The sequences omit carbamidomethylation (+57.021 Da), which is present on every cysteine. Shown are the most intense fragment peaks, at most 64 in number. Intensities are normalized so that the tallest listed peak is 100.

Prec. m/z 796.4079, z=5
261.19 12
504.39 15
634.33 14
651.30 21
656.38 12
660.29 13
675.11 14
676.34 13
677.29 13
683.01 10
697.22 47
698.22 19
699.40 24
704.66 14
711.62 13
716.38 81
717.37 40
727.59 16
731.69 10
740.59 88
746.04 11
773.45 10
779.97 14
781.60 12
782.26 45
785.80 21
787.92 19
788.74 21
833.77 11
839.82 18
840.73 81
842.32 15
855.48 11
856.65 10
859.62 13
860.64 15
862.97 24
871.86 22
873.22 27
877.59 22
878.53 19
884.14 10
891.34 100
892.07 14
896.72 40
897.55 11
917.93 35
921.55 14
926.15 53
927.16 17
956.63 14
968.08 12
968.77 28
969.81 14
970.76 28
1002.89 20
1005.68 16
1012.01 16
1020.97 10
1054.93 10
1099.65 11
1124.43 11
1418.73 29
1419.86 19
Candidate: LFDQFFGEHLLESDLFSTATSLSPFYLRPPSFLR
How sure: probable, 90%
Mods: none
Matched intensity: 45%
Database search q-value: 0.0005
Precursor neutral mass: 3977.003 Da
Labelled peaks: {"261.19": "b2+", "504.39": "b4+ or y4-H2O+", "634.33": "b5-NH3+", "651.30": "b5+", "697.22": "y11++", "699.40": "y6-NH3+", "716.38": "y6+", "717.37": "y6+ 13C", "740.59": "y12++", "782.26": "b13++", "839.82": "b14++", "840.73": "y14++", "855.48": "b7+ or y7-NH3+", "891.34": "y15++", "896.72": "b15++", "1020.97": "y18++", "1099.65": "b19++"}

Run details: The sample material stems from Rattus norvegicus. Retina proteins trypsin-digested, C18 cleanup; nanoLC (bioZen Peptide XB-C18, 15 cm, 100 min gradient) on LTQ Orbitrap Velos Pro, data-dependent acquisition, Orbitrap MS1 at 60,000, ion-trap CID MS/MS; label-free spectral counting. Sample details: strain: Brown Norway; material: retina. The protein sample was treated with trypsin for digestion. Spectra from LTQ Orbitrap Velos. Expect fragment mass errors of up to 0.5 m/z.